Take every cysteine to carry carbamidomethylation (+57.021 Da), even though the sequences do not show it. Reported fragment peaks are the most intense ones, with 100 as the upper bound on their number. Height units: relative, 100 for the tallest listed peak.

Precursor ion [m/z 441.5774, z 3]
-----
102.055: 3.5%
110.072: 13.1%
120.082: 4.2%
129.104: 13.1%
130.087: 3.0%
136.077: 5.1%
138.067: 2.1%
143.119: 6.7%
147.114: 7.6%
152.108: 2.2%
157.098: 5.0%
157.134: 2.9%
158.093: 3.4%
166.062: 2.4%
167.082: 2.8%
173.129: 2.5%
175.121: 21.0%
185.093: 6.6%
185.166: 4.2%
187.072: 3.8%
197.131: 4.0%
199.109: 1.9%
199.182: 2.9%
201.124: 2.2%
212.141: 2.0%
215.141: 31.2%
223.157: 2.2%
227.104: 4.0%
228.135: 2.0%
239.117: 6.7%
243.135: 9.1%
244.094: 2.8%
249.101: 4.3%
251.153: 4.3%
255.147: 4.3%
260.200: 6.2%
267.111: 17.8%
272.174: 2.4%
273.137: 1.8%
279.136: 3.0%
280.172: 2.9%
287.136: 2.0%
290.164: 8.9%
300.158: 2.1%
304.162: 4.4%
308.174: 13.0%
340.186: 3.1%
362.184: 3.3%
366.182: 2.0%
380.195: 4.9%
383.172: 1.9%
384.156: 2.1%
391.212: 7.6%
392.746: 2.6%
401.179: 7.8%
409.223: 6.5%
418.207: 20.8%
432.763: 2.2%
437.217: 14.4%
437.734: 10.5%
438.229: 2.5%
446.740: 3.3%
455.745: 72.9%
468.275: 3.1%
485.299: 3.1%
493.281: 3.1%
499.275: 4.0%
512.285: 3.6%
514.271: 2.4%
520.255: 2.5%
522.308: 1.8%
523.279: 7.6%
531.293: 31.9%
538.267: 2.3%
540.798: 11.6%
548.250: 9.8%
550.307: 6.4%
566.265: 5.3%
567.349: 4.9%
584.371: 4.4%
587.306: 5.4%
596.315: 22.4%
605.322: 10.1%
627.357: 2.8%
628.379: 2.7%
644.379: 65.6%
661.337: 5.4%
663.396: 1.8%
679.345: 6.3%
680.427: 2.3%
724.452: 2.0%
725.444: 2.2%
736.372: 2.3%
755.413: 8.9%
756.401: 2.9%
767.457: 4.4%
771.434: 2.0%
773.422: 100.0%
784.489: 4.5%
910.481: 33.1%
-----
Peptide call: LEGIHELINER (99%)
PTMs: none | Chemical formula: C57H95N17O19 | Mass error: +8.6 ppm | Bond coverage: 10 of 10 | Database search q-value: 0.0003 | Precursor neutral mass: 1321.710 Da | Order taken from the database: none
Fragment assignments: 175.121 [y1], 304.162 [y2], 418.207 [y3], 531.293 [y4], 644.379 [y5], 773.422 [y6], 910.481 [y7], 455.745 [y7(2+)], 512.285 [y8(2+)], 540.798 [y9(2+)], 605.322 [y10(2+)], 243.135 [b2], 300.158 [b3], 550.307 [b5], 679.345 [b6], 158.093 [y1-17], 287.136 [y2-17], 401.179 [y3-17], 514.271 [y4-17], 627.357 [y5-17], 755.413 [y6-18], 756.401 [y6-17], 446.740 [y7-18(2+)], 596.315 [y10-18(2+)], 661.337 [b6-18], 215.141 [a2], 522.308 [a5], 187.072 [int(EG)], 223.157 [int(IH-28)], 228.135 [int(IN)], 239.117 [int(HE-28)], 244.094 [int(NE)], 249.101 [int(HE-18)], 251.153 [int(IH)], 267.111 [int(HE)], 308.174 [int(GIH)], 362.184 [int(IHE-18)], 380.195 [int(IHE)], 437.217 [int(EGIH)], 493.281 [int(IHEL)], 102.055 [E immonium], 110.072 [H immonium]

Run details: Proteins were subjected to digestion with trypsin. Run on Orbitrap Fusion Lumos, fragmented with HCD.